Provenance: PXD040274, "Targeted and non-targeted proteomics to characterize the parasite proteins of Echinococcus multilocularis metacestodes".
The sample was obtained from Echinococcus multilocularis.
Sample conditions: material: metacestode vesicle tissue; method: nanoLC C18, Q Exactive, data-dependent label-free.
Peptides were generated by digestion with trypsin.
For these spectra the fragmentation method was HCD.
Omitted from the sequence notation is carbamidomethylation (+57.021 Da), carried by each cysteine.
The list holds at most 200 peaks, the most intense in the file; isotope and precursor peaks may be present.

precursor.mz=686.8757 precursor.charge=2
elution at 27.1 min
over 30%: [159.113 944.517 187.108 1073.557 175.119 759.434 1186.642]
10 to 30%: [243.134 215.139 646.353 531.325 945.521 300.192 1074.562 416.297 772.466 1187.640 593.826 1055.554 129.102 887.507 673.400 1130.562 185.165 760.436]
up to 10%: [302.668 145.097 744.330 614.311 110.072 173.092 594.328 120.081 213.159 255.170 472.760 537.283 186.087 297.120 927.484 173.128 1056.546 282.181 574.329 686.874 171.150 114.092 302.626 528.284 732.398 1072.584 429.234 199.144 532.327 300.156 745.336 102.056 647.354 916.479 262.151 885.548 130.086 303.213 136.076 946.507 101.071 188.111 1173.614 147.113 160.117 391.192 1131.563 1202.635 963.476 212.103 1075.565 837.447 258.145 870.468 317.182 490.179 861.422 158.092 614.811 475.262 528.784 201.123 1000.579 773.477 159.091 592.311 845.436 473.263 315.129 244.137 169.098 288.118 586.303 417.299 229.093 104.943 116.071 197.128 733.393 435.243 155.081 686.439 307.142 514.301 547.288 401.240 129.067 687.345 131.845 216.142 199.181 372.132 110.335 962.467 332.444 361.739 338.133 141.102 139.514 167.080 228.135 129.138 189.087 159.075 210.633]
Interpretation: SVLEGQLDDLKR (confidence 99%)
Modified residues: none
Molecular formula: C58H101N17O21
Monoisotopic mass: 1371.7358 Da
Error: +0.8 ppm
Intensity explained: 70%
Bonds covered: 9 of 11
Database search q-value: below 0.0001
Protein: Paramyosin (EmuJ_000763300, A0A068YCY6)
Organism: Echinococcus multilocularis
Order not shown by the fragments: S1-V2, G5-Q6
Identified fragments: y1 = 175.119, y2 = 303.213, y3 = 416.297, y4 = 531.325, y5 = 646.353, y6 = 759.434, y8 = 944.517, y8²⁺ = 472.760, y9 = 1073.557, y9²⁺ = 537.283, y10 = 1186.642, y10²⁺ = 593.826, b2 = 187.108, b3 = 300.192, b4 = 429.234, b6 = 614.311, y1-NH3 = 158.092, y4-NH3 = 514.301, y7-NH3 = 870.468, y7-H2O²⁺ = 435.243, y8-NH3 = 927.484, y9-H2O = 1055.554, b2-H2O = 169.098, b3-H2O = 282.181, a2 = 159.113, a4 = 401.240, precursor²⁺ = 686.874, int(VL-CO) = 185.165, int(GQ) = 186.087, int(VL) = 213.159, int(LE-CO) = 215.139, int(LE) = 243.134, int(EGQ-H2O) = 297.120, int(LEG) = 300.156, int(EGQ) = 315.129, Q immonium = 101.071, E immonium = 102.056, a2+i = 160.117, b2+i = 188.111, int(LE-CO)+i = 216.142, int(LE)+i = 244.137, y3+i = 417.299, y8²⁺+i = 473.263, y4+i = 532.327, y10²⁺+i = 594.328, y5+i = 647.354, y6+i = 760.436, y8+i = 945.521, y9+i = 1074.562, y9+2i = 1075.565, y10+i = 1187.640
Apparently also in the isolation window: TADSDIVVVTAGAR/2 at m/z 687.87, with b2 = 173.092, b3 = 288.118, y5 = 475.262, b5 = 490.179, y6 = 574.329, y7 = 673.400, y8 = 772.466, y9 = 885.548, y10 = 1000.579, y12 = 1202.635